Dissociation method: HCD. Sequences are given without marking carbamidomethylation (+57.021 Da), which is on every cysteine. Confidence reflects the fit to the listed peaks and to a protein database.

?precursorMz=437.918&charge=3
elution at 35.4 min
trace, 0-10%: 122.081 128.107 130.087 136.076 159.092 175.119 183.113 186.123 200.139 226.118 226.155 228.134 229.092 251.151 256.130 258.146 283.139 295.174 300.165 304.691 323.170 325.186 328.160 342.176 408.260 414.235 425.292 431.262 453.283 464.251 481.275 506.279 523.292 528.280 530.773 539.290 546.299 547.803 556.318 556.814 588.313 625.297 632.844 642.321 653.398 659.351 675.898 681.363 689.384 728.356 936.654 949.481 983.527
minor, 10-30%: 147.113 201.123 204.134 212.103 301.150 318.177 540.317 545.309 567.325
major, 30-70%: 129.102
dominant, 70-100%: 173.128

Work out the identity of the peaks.
147.113: y1 +K
204.134: y2 +G
318.177: y3 +N
431.262: y4 +L
545.309: y5 +N
659.351: y6 +N
983.527: y9 +PNL
556.318: y10++ +K
201.123: b2 +SI
540.317: b5 +KPN
653.398: b6 +L
129.102: y1-H2O
130.087: y1-NH3
186.123: y2-H2O
300.165: y3-H2O
301.150: y3-NH3
414.235: y4-NH3
528.280: y5-NH3
642.321: y6-NH3
547.803: y10-NH3++
183.113: b2-H2O
408.260: b4-H2O
523.292: b5-NH3
546.299: b10-NH3++
173.128: a2
200.139: int(NL-CO)
212.103: int(PN)
226.155: int(KP)
228.134: int(NL)
229.092: int(NN)
325.186: int(PNL)
342.176: int(NLN)
453.283: int(IKPN)

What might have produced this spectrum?
1. SIKPNLNNLNGK | 99%

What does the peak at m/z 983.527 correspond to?
At m/z 983.527 the ion is y9, which denotes the last 9 residues (PNLNNLNGK), charge 1+.

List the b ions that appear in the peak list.
b2, b5 and b6.

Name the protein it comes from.
Outer kinetochore KNL1 complex subunit KNL1 (KNL1, Q8NG31), residues 1582 to 1593.

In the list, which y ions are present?
y1, y2, y3, y4, y5, y6, y9 and y10.